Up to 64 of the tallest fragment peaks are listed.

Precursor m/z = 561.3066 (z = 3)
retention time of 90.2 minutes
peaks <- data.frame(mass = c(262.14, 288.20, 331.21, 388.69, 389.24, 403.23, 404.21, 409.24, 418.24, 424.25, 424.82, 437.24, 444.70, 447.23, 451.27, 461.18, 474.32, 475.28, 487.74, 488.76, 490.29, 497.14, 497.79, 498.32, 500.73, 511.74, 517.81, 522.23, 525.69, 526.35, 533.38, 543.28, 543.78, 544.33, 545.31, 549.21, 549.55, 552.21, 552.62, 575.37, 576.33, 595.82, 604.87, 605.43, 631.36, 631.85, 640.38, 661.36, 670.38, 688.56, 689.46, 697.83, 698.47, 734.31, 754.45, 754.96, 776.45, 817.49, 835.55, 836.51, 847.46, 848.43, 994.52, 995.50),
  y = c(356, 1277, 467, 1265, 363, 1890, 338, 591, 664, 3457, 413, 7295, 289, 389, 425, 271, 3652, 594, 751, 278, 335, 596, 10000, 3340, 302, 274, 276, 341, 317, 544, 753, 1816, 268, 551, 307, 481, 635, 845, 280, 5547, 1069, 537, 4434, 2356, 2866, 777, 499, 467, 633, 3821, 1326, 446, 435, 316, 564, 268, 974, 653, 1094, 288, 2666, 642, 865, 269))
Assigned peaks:
b7^2+ 497.79
y5 575.37
b9^2+ 604.87
y6 688.56
y4 474.32
b6^2+ 424.25
b10-18^2+ 631.36
b6 847.46
y3 403.23
y6 iso1 689.46
y2 288.20
b5^2+ 388.69
y7 835.55
y5 iso1 576.33
b5 776.45
b7 994.52
y7^2+ 418.24
y7-18 817.49
b6 iso1 848.43
y4 iso1 475.28
b12^2+ 754.45
b10^2+ 640.38
b4 661.36
b2 447.23
y3 iso1 404.21
y7 iso1 836.51
b7 iso1 995.50
Matches:
  [TMTpro]-AADVDAFLTADLR	secure, 99%
Theoretical neutral mass: 1680.9007 Da
Precursor error: -1.6 ppm
Share of listed intensity explained: 64%
Backbone bonds with an ion: 10 of 12
Protein: GTP cyclohydrolase 1 type 2 homolog (KY5_2360c, A0A291Q753)
Observed mass: 1680.898 Da
Residues the ladder does not order: A1-A2, D3-V4

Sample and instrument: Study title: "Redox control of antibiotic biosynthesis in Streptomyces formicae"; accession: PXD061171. The analysed material came from Streptomyces formicae. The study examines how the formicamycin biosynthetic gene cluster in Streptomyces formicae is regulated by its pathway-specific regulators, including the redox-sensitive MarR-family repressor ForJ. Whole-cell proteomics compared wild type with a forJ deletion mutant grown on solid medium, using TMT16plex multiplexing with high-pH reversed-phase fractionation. Conditions of this sample: material: whole-cell biomass; medium: SFM agar; time: 5 days growth. Cleavage enzyme: trypsin. Fragment spectra were generated by CID and measured on Orbitrap Eclipse. Low-resolution MS/MS; allow 0.5 m/z on fragment masses.